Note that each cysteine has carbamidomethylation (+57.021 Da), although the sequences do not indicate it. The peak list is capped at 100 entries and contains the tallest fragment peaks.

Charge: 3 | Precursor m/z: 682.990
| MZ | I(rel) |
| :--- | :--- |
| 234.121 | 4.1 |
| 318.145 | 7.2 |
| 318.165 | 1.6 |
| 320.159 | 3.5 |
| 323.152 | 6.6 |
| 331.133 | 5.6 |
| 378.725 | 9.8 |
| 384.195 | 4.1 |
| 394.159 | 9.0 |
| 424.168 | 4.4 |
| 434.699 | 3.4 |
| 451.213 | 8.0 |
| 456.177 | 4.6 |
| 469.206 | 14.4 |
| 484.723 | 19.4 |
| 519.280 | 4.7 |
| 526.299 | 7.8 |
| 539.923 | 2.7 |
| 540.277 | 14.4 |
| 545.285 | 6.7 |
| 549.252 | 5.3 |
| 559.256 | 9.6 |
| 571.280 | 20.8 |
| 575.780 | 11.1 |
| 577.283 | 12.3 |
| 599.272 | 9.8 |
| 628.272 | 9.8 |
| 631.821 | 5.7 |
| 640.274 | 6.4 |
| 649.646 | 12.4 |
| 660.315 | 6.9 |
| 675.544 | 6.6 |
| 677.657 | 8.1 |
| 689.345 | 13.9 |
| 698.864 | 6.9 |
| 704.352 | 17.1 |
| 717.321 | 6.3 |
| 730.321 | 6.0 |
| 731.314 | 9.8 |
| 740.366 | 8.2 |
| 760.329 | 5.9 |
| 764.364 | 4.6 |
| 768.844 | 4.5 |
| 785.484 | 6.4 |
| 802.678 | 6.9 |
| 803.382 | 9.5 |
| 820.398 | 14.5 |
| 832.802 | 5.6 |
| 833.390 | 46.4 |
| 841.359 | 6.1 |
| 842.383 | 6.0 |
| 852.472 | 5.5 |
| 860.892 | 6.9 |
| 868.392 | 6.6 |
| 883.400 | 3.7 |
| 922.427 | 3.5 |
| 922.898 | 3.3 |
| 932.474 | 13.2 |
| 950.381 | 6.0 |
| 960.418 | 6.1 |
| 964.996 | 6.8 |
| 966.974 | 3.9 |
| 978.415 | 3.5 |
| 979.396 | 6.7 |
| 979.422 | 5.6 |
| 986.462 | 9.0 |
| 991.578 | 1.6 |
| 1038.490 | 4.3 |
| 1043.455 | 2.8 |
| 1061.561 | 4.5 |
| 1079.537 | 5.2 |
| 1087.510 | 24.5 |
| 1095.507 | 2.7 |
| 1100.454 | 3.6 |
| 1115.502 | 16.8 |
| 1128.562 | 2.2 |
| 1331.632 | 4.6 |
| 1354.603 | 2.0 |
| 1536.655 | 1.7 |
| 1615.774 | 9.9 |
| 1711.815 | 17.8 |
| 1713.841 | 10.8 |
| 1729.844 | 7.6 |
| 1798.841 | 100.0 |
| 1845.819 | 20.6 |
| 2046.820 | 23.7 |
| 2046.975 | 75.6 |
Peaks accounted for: {"704.352": "y5+", "833.390": "y6+ +E", "932.474": "y7+ +V", "1079.537": "y8+ +F", "540.277": "y8++", "1711.815": "y13+", "571.280": "y13+++", "1798.841": "y14+ +S", "484.723": "b8++", "1115.502": "b9+ +F", "559.256": "y4-NH3+", "318.145": "b3-H2O+", "549.252": "b9-H2O++", "599.272": "b10-NH3++", "1087.510": "a9+", "2046.975": "precursor+"}
Assignment: TFSPHFHNFVEQCLQR
Probability correct: 90%
Mods: only the fixed ones
Chemical formula: C92H131N27O25S
Theoretical neutral mass: 2045.9530 Da
Bond coverage: 6 of 15
Stretches of unproven order: T1-F2, P4-N8, Q12-R16

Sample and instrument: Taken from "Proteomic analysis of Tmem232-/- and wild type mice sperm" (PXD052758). Sample source (organism): Mus musculus. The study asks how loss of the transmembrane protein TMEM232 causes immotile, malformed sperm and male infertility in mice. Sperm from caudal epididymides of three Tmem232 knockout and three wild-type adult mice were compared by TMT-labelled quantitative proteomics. Sample details: material: sperm from caudal epididymis; time: 8 weeks old; multiplexed genotypes: Tmem232 knockout and wild type. The proteins underwent trypsin digestion. Acquisition was done on timsTOF Pro. Fragments with a clear isotope pattern were recalculated as singly charged ions.